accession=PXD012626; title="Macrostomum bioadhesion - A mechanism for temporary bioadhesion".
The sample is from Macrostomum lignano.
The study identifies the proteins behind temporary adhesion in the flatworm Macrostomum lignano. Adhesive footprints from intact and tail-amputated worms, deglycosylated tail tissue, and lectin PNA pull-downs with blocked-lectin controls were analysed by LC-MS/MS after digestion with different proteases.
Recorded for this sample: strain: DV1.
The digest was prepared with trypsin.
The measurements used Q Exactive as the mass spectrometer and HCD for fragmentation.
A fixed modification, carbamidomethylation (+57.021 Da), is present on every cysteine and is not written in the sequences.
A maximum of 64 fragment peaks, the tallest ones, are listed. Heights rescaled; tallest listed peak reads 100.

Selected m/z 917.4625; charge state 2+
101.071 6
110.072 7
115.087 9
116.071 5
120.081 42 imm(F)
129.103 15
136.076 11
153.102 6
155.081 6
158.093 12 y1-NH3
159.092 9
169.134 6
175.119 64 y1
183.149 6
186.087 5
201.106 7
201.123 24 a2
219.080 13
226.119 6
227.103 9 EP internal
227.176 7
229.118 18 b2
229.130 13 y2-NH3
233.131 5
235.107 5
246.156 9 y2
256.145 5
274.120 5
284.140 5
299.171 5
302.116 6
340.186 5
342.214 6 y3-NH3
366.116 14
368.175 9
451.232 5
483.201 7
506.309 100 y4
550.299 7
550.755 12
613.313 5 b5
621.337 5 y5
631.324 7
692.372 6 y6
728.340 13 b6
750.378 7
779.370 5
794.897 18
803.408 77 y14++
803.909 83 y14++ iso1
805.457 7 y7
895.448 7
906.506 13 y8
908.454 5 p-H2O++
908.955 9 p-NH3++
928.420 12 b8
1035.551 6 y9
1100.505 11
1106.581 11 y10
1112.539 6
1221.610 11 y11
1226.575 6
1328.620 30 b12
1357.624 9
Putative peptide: VEPMRDAETLADFLAR
Estimated probability: 99%
Calculated mass: 1832.9091 Da
Bonds covered: 11 of 15
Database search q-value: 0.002
Measured neutral mass: 1832.910 Da
Residues whose order the peaks leave open: V1-E2, P3-R5, F13-L14